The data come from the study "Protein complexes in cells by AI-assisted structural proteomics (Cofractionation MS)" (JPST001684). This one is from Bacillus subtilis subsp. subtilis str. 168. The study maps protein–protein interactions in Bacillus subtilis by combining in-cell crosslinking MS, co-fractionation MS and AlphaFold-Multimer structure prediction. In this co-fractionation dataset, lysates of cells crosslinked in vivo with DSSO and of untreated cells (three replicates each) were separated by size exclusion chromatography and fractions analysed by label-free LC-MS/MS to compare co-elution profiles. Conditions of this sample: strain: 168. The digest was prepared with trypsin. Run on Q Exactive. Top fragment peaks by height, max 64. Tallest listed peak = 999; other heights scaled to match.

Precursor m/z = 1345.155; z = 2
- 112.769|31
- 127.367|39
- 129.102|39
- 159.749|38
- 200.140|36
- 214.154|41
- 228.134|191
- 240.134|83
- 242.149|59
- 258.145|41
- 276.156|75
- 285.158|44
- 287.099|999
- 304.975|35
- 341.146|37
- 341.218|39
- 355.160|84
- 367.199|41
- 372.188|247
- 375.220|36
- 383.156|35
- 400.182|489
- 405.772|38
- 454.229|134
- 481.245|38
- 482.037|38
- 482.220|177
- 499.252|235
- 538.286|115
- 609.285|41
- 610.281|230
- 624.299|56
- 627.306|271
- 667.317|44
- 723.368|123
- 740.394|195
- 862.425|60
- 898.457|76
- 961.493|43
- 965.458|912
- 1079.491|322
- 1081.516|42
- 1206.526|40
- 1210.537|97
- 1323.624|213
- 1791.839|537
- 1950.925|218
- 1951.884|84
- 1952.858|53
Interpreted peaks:
129.102,y1-H2O
200.140,int. NI-CO
214.154,int. QI-CO
228.134,int. NI
242.149,int. QI
258.145,y2-H2O
276.156,y2
285.158,int. GNI
287.099,b3
341.218,int. IVQ
372.188,a4
375.220,y3
383.156,b4-NH3
400.182,b4
481.245,b5-H2O
482.220,b5-NH3
499.252,b5
538.286,y4
610.281,b6-NH3
627.306,b6
667.317,y5
723.368,b7-NH3
740.394,b7
898.457,b9
965.458,y8
1079.491,y9
1210.537,y10
1323.624,y11
1791.839,y15
Candidate sequences: {"DGNIVQIGTPEEILMNPSNEYVEK": "99%"}
PTMs: none | Monoisotopic mass: 2688.2953 Da | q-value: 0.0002 | Organism: Bacillus subtilis | Measured neutral mass: 2688.295 Da | Order not shown by the fragments: D1-N3, G8-T9, P10-I13, P17-N19, E23-K24